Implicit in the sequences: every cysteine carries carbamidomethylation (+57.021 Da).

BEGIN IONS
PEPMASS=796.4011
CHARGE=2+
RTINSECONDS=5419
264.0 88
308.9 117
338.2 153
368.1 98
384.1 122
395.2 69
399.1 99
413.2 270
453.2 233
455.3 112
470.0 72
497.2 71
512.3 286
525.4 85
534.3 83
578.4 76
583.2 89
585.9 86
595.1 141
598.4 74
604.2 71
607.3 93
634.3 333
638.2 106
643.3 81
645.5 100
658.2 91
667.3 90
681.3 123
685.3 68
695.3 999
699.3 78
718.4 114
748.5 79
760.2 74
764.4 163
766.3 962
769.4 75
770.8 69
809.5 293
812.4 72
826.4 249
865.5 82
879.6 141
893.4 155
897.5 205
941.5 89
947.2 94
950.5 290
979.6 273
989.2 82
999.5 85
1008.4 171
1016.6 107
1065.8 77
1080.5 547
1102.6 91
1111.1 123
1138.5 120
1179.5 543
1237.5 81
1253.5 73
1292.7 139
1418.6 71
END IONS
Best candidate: NANLVTNVAGGQDYR
Match confidence: 99%
Elemental formula: C66H106N22O24 | Intensity explained: 50% | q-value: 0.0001 | Observed mass: 1590.788 Da
Peaks accounted for:
338.2 y2
395.2 b4-H2O
413.2 b4
453.2 y3
512.3 b5
638.2 y5
695.3 y6
699.3 a7
766.3 y7
826.4 b8
865.5 y8
897.5 b9
979.6 y9
1080.5 y10
1179.5 y11
1237.5 b13-NH3
1292.7 y12

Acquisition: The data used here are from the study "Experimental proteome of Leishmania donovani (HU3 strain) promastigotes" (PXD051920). Sample from Leishmania donovani. Sample conditions: strain: HU3; material: promastigote cells; time: mid-logarithmic growth phase; medium: RPMI with 10% fetal bovine serum and hemin. The protease used was trypsin. Measurements were performed with LTQ Orbitrap Velos as the instrument. The fragment scans are low resolution (about ±0.5 m/z).